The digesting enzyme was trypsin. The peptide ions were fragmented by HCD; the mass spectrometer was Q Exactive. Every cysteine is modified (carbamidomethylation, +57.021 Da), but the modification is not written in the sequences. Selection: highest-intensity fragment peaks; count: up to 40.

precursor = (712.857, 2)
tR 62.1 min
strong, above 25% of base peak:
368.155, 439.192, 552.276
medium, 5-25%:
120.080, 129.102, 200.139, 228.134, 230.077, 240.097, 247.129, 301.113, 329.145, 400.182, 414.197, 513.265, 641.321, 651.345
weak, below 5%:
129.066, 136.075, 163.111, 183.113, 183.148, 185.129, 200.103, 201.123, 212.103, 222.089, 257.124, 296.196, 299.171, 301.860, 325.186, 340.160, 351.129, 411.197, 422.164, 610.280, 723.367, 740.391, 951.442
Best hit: (pyro)-QQQALVNDALNID (confident, 99%)
Elemental formula: C60H97N17O23
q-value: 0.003
Order taken from the database: Q1-Q2, N7-A9, L10-N11, I12-D13
Annotated peaks: 185.13: internal-AL, 200.10: internal-QA, 200.14: internal-LN-CO, 212.10: a2, 222.09: b2-H2O, 228.13: internal-LN, 230.08: internal-ND, 240.10: b2, 247.13: y2, 257.12: internal-QQ, 299.17: internal-ALN, 301.11: internal-NDA, 329.15: internal-VND, 340.16: a3, 351.13: b3-NH3, 368.16: b3, 400.18: internal-VNDA, 411.20: a4, 414.20: internal-NDAL, 422.16: b4-NH3, 439.19: b4, 552.28: b5, 651.35: b6, 951.44: b9